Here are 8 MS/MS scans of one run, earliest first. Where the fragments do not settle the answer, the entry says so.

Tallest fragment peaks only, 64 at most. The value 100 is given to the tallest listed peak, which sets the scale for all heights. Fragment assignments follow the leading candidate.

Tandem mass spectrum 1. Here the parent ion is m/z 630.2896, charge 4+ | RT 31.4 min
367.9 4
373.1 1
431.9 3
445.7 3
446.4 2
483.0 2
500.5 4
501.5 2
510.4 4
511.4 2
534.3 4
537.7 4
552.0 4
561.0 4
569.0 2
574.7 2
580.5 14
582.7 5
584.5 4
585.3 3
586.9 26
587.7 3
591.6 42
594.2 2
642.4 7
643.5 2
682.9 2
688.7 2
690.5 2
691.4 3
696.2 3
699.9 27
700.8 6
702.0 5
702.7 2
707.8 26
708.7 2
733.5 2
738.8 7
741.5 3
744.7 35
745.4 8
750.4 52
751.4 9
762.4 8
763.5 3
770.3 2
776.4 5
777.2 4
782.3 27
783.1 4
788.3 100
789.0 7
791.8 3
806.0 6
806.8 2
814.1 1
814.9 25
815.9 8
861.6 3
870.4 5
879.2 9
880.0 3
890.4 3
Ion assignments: none made
Call: no peptide assigned

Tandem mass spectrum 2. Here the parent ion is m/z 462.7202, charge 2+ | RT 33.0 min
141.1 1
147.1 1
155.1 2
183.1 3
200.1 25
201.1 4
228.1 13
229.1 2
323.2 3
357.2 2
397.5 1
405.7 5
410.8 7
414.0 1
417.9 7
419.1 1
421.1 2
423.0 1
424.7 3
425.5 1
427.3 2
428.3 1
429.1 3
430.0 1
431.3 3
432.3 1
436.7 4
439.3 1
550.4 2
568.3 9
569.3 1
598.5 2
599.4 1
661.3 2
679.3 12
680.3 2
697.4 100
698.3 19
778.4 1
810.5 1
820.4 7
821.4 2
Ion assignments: 200.1 [a2] | 228.1 [b2] | 357.2 [b3] | 405.7 [y6++] | 568.3 [y4] | 569.3 [y4 iso1] | 679.3 [y5-H2O] | 697.4 [y5] | 698.3 [y5 iso1]
Call: NIEEYEK [strong]
Chemical formula: C40H61N9O16 | Matched intensity: 71%

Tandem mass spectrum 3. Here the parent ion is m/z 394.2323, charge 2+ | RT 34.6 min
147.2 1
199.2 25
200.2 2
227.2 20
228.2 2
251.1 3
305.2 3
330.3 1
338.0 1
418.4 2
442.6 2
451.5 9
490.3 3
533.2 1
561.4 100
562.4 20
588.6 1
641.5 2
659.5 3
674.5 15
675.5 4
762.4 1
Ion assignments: 147.2 [y1] | 199.2 [a2] | 227.2 [b2] | 490.3 [y4] | 561.4 [y5] | 562.4 [y5 iso1] | 641.5 [b6] | 674.5 [y6] | 675.5 [y6 iso1]
Call: ILADVEK [moderate]

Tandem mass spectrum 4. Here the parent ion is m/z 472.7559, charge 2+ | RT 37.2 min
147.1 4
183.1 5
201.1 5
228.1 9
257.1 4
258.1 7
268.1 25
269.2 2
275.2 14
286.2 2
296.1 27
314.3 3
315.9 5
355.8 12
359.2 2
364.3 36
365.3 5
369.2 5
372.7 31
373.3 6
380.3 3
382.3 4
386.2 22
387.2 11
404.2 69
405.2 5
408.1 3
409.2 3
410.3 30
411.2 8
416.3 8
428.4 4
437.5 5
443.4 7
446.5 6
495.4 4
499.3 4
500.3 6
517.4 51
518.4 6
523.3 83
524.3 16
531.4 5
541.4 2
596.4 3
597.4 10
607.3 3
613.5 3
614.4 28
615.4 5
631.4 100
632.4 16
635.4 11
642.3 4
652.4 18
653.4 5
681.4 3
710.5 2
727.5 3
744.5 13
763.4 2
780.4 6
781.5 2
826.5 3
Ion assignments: 147.1 [y1] | 183.1 [b2-H2O] | 201.1 [b2] | 275.2 [y2] | 286.2 [a3] | 296.1 [b3-H2O] | 314.3 [b3] | 372.7 [y6++] | 386.2 [y3-H2O] | 404.2 [y3] | 405.2 [y3 iso1] | 410.3 [b4-H2O] | 428.4 [b4] | 499.3 [y4-H2O] | 500.3 [y4-NH3] | 517.4 [y4] | 518.4 [y4 iso1] | 523.3 [b5-H2O] | 541.4 [b5] | 614.4 [y5-NH3] | 615.4 [y5-NH3 iso1] | 631.4 [y5] | 632.4 [y5 iso1] | 652.4 [b6-H2O] | 727.5 [y6-NH3] | 744.5 [y6] | 780.4 [b7-H2O]
Call: EAINLEQK [very strong]
Chemical formula: C40H69N11O15 | Matched intensity: 69%

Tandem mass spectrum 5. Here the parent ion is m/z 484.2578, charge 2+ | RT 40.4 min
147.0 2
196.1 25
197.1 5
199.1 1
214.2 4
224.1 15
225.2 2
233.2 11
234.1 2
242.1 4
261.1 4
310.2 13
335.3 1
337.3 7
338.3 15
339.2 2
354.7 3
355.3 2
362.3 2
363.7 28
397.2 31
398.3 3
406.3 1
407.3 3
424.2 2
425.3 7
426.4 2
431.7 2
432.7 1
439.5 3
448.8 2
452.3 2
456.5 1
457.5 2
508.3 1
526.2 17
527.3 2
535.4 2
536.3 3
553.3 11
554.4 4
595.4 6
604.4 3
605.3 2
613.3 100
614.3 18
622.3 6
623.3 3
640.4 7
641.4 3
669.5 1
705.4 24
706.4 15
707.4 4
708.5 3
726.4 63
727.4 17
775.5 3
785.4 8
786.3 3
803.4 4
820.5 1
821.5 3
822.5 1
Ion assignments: 214.2 [a2] | 224.1 [b2-H2O] | 242.1 [b2] | 310.2 [y2] | 337.3 [b3-H2O] | 338.3 [b3-NH3] | 355.3 [b3] | 363.7 [y6++] | 397.2 [y3] | 398.3 [y3 iso1] | 425.3 [b4-NH3] | 426.4 [b4-NH3 iso1] | 526.2 [y4] | 527.3 [y4 iso1] | 553.3 [b5-H2O] | 595.4 [y5-H2O] | 613.3 [y5] | 614.3 [y5 iso1] | 640.4 [b6-H2O] | 726.4 [y6] | 727.4 [y6 iso1] | 803.4 [b7-H2O]
Call: QIISESYK [very strong]
Chemical formula: C43H70N10O15 | Matched intensity: 68%

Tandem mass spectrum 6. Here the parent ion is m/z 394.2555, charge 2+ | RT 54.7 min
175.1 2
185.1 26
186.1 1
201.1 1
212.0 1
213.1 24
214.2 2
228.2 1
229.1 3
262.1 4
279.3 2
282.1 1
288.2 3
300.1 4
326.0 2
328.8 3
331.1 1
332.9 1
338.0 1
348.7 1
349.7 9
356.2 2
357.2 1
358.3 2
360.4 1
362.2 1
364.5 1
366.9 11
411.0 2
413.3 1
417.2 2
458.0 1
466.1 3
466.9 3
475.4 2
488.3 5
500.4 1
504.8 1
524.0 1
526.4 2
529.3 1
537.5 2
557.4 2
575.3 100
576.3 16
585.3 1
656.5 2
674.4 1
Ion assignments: 185.1 [a2] | 213.1 [b2] | 262.1 [y2] | 288.2 [y5++] | 300.1 [b3] | 328.8 [y6-H2O++] | 488.3 [y4] | 557.4 [y5-H2O] | 575.3 [y5] | 576.3 [y5 iso1]
Call: LVSLISR [strong]
Chemical formula: C35H66N10O10 | Matched intensity: 71%

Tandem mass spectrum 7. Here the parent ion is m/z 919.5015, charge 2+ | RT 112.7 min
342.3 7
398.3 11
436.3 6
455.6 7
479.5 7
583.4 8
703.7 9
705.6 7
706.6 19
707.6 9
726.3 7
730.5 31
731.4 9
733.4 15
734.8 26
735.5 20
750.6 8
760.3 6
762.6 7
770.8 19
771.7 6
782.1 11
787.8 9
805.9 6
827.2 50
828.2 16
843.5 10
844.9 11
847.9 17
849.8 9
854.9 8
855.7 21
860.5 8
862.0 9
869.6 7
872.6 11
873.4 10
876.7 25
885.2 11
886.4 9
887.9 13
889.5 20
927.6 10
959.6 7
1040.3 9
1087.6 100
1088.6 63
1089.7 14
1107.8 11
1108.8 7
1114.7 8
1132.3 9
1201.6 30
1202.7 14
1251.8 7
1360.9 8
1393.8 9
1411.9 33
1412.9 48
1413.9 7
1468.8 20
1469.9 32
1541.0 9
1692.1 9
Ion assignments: none made
Call: no reliable match

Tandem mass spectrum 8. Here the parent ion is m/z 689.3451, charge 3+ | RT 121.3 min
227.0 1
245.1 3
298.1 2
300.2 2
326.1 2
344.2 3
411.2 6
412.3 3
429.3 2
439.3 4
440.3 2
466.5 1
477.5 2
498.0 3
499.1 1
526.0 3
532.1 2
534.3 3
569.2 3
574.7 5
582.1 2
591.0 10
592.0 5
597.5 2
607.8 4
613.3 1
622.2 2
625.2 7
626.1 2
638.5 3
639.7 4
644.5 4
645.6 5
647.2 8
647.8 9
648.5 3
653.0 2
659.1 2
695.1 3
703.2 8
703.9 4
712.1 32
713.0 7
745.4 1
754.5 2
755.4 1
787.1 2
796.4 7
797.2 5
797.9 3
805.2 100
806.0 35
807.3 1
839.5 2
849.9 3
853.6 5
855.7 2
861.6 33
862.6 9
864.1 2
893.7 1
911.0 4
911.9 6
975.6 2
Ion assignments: none made
Call: unidentified

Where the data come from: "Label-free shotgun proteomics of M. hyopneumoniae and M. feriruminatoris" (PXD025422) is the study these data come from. Organisms in this study: Mesomycoplasma hyopneumoniae 232 and Mycoplasma feriruminatoris. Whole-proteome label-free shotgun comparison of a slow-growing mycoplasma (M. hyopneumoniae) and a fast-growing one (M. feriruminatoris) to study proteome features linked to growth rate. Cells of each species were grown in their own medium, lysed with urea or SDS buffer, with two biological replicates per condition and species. Sample details: strain: 232; material: cells; medium: Hayflick medium without glucose with 0.5% sodium pyruvate; time: 48 h growth. The enzyme used for digestion was trypsin. MS/MS on LTQ Orbitrap Velos, fragmentation by CID. Fragment tolerance: 0.5 m/z.